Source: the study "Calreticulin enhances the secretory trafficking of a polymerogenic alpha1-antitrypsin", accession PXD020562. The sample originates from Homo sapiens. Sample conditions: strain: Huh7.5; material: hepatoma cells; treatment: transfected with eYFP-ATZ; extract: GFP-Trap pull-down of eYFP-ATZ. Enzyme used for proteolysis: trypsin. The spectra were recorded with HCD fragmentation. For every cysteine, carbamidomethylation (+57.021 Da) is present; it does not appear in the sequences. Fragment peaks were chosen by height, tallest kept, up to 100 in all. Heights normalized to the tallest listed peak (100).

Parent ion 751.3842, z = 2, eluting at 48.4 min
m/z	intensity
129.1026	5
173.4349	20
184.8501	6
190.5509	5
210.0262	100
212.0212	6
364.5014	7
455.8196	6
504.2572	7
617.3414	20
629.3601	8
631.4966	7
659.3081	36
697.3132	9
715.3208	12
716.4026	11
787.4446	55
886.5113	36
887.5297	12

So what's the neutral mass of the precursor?
Neutral mass = 2 × (m/z − 1.00728) = 1500.754 Da.

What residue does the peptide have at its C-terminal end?
Arginine [R].

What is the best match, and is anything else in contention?
1. EDQDKVAVLSQNR: 0.99

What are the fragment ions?
504.26 y4
617.34 y5
716.40 y6
787.44 y7
886.51 y8
629.36 y11++
715.32 b6
697.31 b6-H2O

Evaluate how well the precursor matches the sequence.
The theoretical value, m/z 751.3839, yields a relative error of +0.4 ppm.